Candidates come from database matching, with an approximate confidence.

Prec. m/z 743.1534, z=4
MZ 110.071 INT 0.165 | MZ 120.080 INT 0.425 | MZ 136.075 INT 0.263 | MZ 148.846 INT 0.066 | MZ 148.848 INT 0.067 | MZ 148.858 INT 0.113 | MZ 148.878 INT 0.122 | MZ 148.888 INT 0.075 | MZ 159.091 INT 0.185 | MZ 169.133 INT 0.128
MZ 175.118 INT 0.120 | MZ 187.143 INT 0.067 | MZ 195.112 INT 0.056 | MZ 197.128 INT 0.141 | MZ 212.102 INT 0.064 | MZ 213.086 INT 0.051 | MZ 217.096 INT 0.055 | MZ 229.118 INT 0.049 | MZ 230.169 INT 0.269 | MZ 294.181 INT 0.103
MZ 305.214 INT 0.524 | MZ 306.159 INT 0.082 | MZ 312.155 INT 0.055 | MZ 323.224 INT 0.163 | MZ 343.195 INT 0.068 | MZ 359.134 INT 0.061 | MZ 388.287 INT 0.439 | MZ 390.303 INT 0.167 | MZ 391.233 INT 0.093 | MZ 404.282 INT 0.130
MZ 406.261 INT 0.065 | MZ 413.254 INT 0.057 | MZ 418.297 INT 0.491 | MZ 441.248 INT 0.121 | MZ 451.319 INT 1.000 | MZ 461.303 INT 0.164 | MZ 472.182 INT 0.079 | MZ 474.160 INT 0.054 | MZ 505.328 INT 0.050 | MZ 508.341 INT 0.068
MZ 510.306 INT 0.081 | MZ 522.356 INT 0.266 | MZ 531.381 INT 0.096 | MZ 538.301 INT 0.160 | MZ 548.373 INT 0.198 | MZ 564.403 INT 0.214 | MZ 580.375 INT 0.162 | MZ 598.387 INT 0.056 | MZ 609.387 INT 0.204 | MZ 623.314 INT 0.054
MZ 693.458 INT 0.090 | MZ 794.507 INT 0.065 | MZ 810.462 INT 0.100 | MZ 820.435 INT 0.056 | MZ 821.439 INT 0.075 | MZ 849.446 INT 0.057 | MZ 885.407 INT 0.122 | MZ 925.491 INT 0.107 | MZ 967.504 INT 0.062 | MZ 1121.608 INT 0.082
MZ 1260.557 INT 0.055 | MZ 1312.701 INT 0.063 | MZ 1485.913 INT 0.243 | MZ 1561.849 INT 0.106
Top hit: EDSWTLFK(tmtpro)PPPVFPVDNSSAK(tmtpro)
Conf.: 0.90
Modified residues: a TMTpro tag on K8 and a TMTpro tag on K21
Molecular formula: C126[13C]14H211N27[15N]4O39
Calculated monoisotopic mass: 2968.5832 Da
Error: +0.5 ppm
Cleavages seen: 7 of 20
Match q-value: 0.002
Protein match: FMR1-interacting protein NUFIP2 (Nufip2, Q5F2E7)
Taxon: Mus musculus
Precursor neutral mass: 2968.584 Da
Order taken from the database: E1-P9, P10-F13, P14-V15, N17-S18
Ions assigned:
* 451.319 = y_1
* 522.356 = y_2
* 609.387 = y_3
* 810.462 = y_5
* 925.491 = y_6
* 1121.608 = y_8
* 1561.849 = y_12
* 505.328 = y_2-NH3
* 821.439 = y_13-NH3++
* 294.181 = int PPV
* 312.155 = int PVD
* 391.233 = int PPPV
* 441.248 = int PPVF
* 538.301 = int PPPVF
* 693.458 = int LFK(tmtpro)
* 794.507 = int TLFK(tmtpro)
* 120.080 = F immonium
* 159.091 = W immonium
* 305.214 = tag ion

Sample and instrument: Organism: Mus musculus. Experimental condition: material: chondrocytes; extract: total protein (unenriched); fraction: 11. The proteins had been digested by trypsin. Which instrument? Orbitrap Fusion Lumos.